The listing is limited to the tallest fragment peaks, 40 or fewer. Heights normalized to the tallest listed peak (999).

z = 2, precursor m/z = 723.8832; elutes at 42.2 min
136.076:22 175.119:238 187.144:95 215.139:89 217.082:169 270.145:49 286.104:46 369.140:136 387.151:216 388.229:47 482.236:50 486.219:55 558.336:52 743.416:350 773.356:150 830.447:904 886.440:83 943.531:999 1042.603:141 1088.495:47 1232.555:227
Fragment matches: y1+ (175.119) | y4+ (388.229) | y6+ (558.336) | y8+ (743.416) | y9+ (830.447) | y10+ (943.531) | y11+ (1042.603) | b2+ (217.082) | b3-H2O+ (286.104) | b4-H2O+ (387.151) | b5-H2O+ (486.219)
Rank 1: TDSTVLSGQAVAAAR - very strong, 99%
PTMs: none
Calculated mass: 1445.7474 Da
Precursor error: +3.1 ppm
Intensity explained: 77%
Cleavages seen: 8 of 14
Observed mass: 1445.752 Da
Order taken from the database: T1-D2, S3-T4, G8-Q9, A10-V11

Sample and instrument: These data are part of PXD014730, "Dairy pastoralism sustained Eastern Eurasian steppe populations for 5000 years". Conditions of this sample: organism: Homo sapiens (ancient); material: dental calculus; extract: demineralized, SP3 protein extraction. Digested with trypsin. The data come from Q Exactive.